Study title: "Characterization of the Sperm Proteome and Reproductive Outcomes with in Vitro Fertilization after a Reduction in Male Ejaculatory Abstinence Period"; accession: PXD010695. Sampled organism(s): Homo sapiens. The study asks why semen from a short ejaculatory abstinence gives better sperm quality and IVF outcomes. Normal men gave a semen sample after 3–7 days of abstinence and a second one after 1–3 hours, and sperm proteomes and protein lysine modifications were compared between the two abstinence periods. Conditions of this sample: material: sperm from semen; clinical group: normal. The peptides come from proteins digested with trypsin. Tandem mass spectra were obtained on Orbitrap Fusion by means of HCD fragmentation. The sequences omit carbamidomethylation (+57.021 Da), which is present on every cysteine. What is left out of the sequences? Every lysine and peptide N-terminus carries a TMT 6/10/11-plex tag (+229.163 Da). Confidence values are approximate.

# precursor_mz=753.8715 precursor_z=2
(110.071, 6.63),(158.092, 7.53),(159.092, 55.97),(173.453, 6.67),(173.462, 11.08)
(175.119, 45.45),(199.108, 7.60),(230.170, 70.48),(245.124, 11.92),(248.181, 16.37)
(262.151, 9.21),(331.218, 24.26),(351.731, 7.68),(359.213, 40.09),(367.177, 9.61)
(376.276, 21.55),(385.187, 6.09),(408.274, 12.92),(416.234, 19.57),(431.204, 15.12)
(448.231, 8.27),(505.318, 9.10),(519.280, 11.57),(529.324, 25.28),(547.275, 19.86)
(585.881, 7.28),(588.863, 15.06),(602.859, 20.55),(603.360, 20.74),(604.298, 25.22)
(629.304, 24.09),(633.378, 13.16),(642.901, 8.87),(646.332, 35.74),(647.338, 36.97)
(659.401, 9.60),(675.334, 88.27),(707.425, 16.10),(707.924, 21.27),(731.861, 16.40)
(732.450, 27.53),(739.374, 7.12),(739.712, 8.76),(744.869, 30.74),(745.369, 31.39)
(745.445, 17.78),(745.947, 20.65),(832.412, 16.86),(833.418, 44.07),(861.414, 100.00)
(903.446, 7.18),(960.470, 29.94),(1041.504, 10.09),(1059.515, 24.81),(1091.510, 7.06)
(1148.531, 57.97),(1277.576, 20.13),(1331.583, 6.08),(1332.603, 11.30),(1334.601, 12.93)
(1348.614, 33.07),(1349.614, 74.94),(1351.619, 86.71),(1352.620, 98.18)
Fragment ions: {"y1-NH3": 158.092, "Imm-W": 159.092, "y1": 175.119, "int(PT)": 199.108, "intact tag": 230.170, "y2-NH3": 245.124, "y2": 262.151, "a1": 331.218, "b1": 359.213, "int(WPT-H2O)": 367.177, "int(WPT)": 385.187, "b2": 416.234, "y3-NH3": 431.204, "y3": 448.231, "a3": 519.280, "b3": 547.275, "b4": 604.298, "y5-NH3": 629.304, "y5": 646.332, "a5": 647.338, "b5": 675.334, "prec-H2O^2+": 744.869, "prec-H2O^2+ isotope": 745.369, "y6": 832.412, "a6": 833.418, "b6": 861.414, "y7": 903.446, "y8": 960.470, "b8-H2O": 1041.504, "b8": 1059.515, "y9": 1091.510, "y10": 1148.531}
Leading candidate: EGMGAWPTWSR (99%)
Chemical formula: C65[13C]4H100N17[15N]O18S; Monoisotopic mass: 1505.7288 Da; Error: -0.2 ppm; Bonds covered: 9 of 10; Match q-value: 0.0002; Stretches of unproven order: P7-T8